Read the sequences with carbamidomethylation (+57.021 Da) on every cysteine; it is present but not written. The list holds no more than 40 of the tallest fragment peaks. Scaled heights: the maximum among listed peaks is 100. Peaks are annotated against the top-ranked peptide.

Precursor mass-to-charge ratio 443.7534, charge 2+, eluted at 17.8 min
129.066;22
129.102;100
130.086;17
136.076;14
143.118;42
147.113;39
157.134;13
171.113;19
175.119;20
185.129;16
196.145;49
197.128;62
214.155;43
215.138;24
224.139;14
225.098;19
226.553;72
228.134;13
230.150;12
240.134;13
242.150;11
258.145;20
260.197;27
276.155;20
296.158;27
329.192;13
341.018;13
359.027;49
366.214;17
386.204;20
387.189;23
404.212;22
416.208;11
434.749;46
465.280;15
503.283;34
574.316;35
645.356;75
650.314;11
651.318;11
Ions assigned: 147.113 (y1); 276.155 (y2); 404.212 (y3); 503.283 (y4); 574.316 (y5); 645.356 (y6); 242.150 (b2); 129.102 (y1-H2O); 130.086 (y1-NH3); 258.145 (y2-H2O); 386.204 (y3-H2O); 387.189 (y3-NH3); 224.139 (b2-H2O); 296.158 (b3-NH3); 366.214 (b4-H2O); 465.280 (b5-H2O); 214.155 (a2); 434.749 (precursor-H2O(2+)); 143.118 (internal AV-CO); 157.134 (internal IA-CO); 171.113 (internal AV); 185.129 (internal IA); 228.134 (internal VQ)
Candidate: QIAAVQEK (confidence 0.99)
Modifications: none
Precursor error: +0.3 ppm
Explained intensity: 61%
Backbone bonds with an ion: 6 of 7
From protein: Uncharacterized protein (Ferpe_1916, H9UEM2)
Residues: 158-165
Organism: Fervidobacterium pennivorans
Order not fixed by the main ion series: Q1-I2

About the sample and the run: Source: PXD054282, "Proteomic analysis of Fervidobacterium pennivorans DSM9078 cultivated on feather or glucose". The sample under study is from Fervidobacterium pennivorans DSM 9078. Conditions of this sample: strain: DSM 9078; genome: CP003260. The sample was digested using trypsin. MS instrument: Orbitrap Exploris 480.